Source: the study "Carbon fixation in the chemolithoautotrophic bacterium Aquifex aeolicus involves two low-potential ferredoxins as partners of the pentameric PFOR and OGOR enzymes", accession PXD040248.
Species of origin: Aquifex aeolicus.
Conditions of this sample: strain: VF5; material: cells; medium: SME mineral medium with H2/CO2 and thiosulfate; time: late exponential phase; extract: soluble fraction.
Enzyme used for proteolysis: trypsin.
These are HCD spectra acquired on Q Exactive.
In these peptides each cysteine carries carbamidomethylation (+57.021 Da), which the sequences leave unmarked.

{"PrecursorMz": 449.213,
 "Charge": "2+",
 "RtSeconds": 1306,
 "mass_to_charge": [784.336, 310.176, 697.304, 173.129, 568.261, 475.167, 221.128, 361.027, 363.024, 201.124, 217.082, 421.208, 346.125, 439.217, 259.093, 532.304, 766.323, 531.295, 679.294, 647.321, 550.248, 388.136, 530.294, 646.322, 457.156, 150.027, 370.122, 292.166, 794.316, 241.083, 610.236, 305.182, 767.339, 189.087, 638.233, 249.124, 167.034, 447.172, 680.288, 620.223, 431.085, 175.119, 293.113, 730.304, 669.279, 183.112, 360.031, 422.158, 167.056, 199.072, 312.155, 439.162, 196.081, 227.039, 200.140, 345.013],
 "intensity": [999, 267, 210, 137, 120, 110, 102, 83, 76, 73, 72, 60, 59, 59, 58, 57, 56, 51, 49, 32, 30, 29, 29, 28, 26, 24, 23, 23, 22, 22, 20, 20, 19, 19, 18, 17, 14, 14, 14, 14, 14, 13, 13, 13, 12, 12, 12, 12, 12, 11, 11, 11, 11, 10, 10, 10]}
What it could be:
* ISEEEYK: 75%
* LSEEEYK: 25%
Annotation (top candidate):
ion	m/z
a2	173.129
b2-H2O	183.112
internal-SE-CO	189.087
internal-SE-H2O	199.072
b2	201.124
internal-SE	217.082
internal-EE-H2O	241.083
internal-EE	259.093
y2-H2O	292.166
internal-EY	293.113
y2	310.176
b3-H2O	312.155
internal-SEE	346.125
internal-EEE-H2O	370.122
internal-EEE	388.136
y3-H2O	421.208
internal-EEY	422.158
y3	439.217
internal-SEEE	475.167
y4-H2O	550.248
y4	568.261
y5-H2O	679.294
y5	697.304
y6-H2O	766.323
y6	784.336